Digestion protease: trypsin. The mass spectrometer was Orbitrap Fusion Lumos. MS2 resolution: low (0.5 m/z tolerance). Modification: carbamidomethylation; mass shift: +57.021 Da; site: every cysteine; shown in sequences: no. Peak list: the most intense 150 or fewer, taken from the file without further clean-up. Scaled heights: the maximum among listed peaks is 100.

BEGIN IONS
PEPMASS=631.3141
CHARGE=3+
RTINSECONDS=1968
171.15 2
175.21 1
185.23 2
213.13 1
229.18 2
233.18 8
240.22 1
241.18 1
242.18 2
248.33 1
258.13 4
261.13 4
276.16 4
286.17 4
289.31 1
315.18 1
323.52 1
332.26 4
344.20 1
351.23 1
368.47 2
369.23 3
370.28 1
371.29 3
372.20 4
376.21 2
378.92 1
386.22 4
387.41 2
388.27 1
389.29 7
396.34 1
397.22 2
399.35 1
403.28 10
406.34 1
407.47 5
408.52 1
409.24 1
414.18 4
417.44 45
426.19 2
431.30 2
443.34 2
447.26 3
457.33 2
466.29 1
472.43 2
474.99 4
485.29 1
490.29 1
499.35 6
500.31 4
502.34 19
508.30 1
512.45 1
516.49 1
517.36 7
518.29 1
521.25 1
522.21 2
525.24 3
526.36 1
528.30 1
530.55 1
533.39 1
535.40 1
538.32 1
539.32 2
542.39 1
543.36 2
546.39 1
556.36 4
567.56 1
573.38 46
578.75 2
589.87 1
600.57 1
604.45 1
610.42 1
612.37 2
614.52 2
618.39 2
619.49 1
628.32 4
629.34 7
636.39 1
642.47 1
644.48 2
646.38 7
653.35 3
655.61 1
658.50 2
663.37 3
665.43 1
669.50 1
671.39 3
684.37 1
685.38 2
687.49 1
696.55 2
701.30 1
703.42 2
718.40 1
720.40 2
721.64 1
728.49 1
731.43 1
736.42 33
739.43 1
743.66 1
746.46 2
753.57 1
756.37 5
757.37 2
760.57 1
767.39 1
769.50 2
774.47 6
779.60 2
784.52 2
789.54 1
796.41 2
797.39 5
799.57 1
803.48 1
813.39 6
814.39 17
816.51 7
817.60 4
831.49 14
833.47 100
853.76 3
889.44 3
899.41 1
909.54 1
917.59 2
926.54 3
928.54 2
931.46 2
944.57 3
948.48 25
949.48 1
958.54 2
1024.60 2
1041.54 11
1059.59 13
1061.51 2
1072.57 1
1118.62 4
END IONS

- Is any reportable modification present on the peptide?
  Modifications to report: none.

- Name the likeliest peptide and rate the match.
  QFLQEQGLDPYAVNNR
Reliability: 99%

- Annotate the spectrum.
  y3 403.28
y4 502.34
y5 573.38
y6 736.42
y7 833.47
y7^2+ 417.44
y8 948.48
y8^2+ 474.99
y10 1118.62
b2 276.16
b3 389.29
b4 517.36
b5 646.38
b6 774.47
b7 831.49
b8 944.57
b9 1059.59
y3-NH3 386.22
y5-NH3 556.36
y7-NH3 816.51
y8-NH3 931.46
b3-H2O 371.29
b4-H2O 499.35
b7-NH3 814.39
b8-H2O 926.54
b9-H2O 1041.54
b4 13C 518.29
y7-NH3 13C 817.60
y8 13C 949.48

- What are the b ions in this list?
  b2, b3, b4, b5, b6, b7, b8 and b9.

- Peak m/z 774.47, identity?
  The annotation at m/z 774.47 is b6, which stands for the first 6 residues (QFLQEQ), charge 1+.

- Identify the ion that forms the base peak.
  That peak, m/z 833.47, is y7: the last 7 residues (PYAVNNR), charge 1+.

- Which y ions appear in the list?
  y3, y4, y5, y6, y7, y8 and y10.